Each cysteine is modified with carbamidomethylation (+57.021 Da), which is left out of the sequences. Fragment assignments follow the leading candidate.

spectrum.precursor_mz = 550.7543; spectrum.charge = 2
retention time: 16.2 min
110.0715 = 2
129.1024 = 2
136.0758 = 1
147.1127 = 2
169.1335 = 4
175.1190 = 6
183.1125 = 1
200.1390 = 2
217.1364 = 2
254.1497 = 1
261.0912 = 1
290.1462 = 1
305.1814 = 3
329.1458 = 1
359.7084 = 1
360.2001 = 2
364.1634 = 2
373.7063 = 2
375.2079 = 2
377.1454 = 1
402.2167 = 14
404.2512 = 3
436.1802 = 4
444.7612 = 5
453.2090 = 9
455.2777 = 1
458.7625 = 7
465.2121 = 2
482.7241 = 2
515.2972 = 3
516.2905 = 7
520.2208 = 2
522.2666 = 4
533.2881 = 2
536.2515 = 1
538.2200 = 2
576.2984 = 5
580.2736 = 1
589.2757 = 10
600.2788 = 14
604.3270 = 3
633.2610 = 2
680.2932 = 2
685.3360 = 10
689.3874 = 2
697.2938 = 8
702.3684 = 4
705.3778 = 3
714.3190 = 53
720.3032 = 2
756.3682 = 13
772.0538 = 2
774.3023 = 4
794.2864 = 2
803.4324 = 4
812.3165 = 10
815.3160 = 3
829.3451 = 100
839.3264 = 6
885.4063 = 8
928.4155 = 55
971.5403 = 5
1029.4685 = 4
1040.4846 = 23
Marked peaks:
136.0758	imm(Y)
175.1190	y1
254.1497	b3-H2O
290.1462	y2
329.1458	int VDN
377.1454	int DNF
436.1802	y3-NH3
453.2090	y3
600.2788	y4
697.2938	y5-NH3
714.3190	y5
812.3165	y6-NH3
829.3451	y6
928.4155	y7
1029.4685	y8
Possible sequences:
- ATVDNFYDR - 99%
PTMs: none; Molecular formula: C48H69N13O17; Mass error: +0.6 ppm; Explained intensity: 58%; Bond coverage: 8 of 8; Source protein: Group 1 truncated hemoglobin (PPAR00522_LOCUS21162, A0A7S0VKG0); Position in protein: 165-173; Neutral mass: 1099.494 Da; Order not shown by the fragments: none

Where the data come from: Sample organism: Polytomella sp. SAG 198.80. Conditions of this sample: strain: SAG 198.80; material: cells; medium: HAP medium with acetate (1 gC/L); time: exponential growth phase. The protease here was trypsin. The data come from Q Exactive HF.